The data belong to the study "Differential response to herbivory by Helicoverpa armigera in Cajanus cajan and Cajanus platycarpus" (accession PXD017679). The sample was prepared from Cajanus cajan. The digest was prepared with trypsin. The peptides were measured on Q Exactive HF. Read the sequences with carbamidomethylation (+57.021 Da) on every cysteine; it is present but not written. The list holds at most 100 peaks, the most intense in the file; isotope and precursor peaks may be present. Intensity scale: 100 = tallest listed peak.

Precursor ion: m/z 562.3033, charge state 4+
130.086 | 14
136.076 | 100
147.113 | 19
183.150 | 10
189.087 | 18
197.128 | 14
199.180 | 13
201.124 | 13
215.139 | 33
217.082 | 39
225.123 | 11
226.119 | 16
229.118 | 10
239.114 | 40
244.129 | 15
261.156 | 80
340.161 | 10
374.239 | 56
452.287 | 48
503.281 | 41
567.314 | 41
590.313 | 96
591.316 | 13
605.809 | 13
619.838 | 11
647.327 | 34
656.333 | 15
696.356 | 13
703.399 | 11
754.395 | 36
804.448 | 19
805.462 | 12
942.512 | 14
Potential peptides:
- EIKVDEYITHTLTLSEINK 90%
Modifications: none
Chemical formula: C100H164N24O34
Monoisotopic mass: 2245.1842 Da
Mass error: -0.0 ppm
Matched intensity: 83%
Protein: S-(hydroxymethyl)glutathione dehydrogenase (KK1_009988, A0A151TUM6)
Residues: 342-360
Organism: Cajanus cajan
Peaks accounted for: immonium Y at 136.076, y5 at 590.313, y2 at 261.156, y3 at 374.239, b4-H2O at 452.287, y4 at 503.281, b5-H2O at 567.314, int. TH at 239.114, int. SE at 217.082, a2 at 215.139, y1 at 147.113, y7 at 804.448, int. SE-CO at 189.087, y2-NH3 at 244.129, b11-H2O^2 at 656.333, y1-NH3 at 130.086, b10-H2O^2 at 605.809, b6-H2O at 696.356, y5 iso1 at 591.316, int. LS at 201.124, y11-H2O^2 at 619.838, y6 at 703.399, b2-H2O at 225.123, int. THT at 340.161